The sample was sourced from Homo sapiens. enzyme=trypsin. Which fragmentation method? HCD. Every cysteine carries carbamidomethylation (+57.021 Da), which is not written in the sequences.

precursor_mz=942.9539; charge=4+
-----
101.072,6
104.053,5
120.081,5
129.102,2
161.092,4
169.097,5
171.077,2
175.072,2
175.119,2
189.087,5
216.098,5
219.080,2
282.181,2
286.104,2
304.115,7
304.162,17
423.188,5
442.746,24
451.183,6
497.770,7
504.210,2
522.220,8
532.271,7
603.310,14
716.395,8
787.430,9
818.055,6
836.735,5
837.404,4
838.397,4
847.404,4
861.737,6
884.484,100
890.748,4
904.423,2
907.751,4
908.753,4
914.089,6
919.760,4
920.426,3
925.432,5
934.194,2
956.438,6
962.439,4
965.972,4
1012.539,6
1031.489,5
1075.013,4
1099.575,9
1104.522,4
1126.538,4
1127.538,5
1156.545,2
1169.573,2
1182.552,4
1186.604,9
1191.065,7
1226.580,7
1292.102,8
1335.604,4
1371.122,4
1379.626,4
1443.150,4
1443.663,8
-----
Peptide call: STDFAPIKEDFGQEKKTDDVEAMSSQPALALDER
Assignment confidence: very strong, 99%
Lower-ranked matches: none close
Formula: C161H254N42O60S
Calculated monoisotopic mass: 3767.7836 Da
Precursor error: +0.8 ppm
Intensity explained: 84%
Bonds covered: 19 of 33
Protein's organism: Homo sapiens
Precursor neutral mass: 3767.786 Da
Peak labels:
m/z 175.119: y1+
m/z 304.162: y2+
m/z 532.271: y4+
m/z 603.310: y5+
m/z 716.395: y6+
m/z 787.430: y7+
m/z 884.484: y8+
m/z 442.746: y8++
m/z 1012.539: y9+
m/z 1099.575: y10+
m/z 1186.604: y11+
m/z 189.087: b2+
m/z 304.115: b3+
m/z 451.183: b4+
m/z 522.220: b5+
m/z 1104.522: b10+
m/z 847.404: b15++
m/z 1126.538: b20++
m/z 1191.065: b21++
m/z 1226.580: b22++
m/z 818.055: b22+++
m/z 1292.102: b23++
m/z 861.737: b23+++
m/z 1335.604: b24++
m/z 890.748: b24+++
m/z 919.760: b25+++
m/z 1443.150: b26++
m/z 962.439: b26+++
m/z 497.770: y9-H2O++
m/z 1169.573: y11-NH3+
m/z 171.077: b2-H2O+
m/z 286.104: b3-H2O+
m/z 504.210: b5-H2O+
m/z 838.397: b15-H2O++
m/z 1182.552: b21-NH3++
m/z 161.092: a2+
m/z 423.188: a4+
m/z 169.097: int AP
m/z 175.072: int SS
m/z 216.098: int SQ
m/z 219.080: int MS
m/z 282.181: int API
m/z 101.072: imm(Q)
m/z 104.053: imm(M)
m/z 120.081: imm(F)
m/z 1443.663: b26++ isotope